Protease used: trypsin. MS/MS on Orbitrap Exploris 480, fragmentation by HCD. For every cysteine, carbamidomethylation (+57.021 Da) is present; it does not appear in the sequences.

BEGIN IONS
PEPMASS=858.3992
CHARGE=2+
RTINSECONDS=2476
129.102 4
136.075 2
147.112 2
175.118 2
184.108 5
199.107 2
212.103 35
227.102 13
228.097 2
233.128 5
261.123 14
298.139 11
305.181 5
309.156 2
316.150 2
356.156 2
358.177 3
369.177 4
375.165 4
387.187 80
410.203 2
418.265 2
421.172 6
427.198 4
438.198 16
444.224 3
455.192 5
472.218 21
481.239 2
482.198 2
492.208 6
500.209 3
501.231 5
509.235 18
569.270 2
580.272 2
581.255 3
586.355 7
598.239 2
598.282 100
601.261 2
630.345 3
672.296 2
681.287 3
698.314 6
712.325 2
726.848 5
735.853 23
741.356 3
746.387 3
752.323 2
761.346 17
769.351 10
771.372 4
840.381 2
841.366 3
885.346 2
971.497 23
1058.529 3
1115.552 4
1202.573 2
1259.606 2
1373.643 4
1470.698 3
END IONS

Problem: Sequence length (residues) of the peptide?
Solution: 20 residues long.

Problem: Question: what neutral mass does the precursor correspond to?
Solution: 1714.784 Da, from (m/z − 1.00728) × 2.

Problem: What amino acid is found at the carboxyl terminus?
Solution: K (lysine).

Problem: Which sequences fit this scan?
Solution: SSAPGGGSGSPGACPALGTK
Chance of being right: 0.90

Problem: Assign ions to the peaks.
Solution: 147.112 = y1 | 305.181 = y3 | 418.265 = y4 | 586.355 = y6 | 746.387 = y7 | 971.497 = y10 | 1058.529 = y11 | 1115.552 = y12 | 1202.573 = y13 | 1259.606 = y14 | 1373.643 = y16 | 1470.698 = y17 | 735.853 = y17(2+) | 771.372 = y18(2+) | 601.261 = b8 | 129.102 = y1-H2O | 726.848 = y17-H2O(2+) | 228.097 = b3-H2O

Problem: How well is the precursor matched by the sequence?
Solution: theoretical_mz=858.4045; error=-6.2 ppm.

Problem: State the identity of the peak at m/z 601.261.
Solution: m/z 601.261 = b8; the first 8 residues (SSAPGGGS), charge 1+.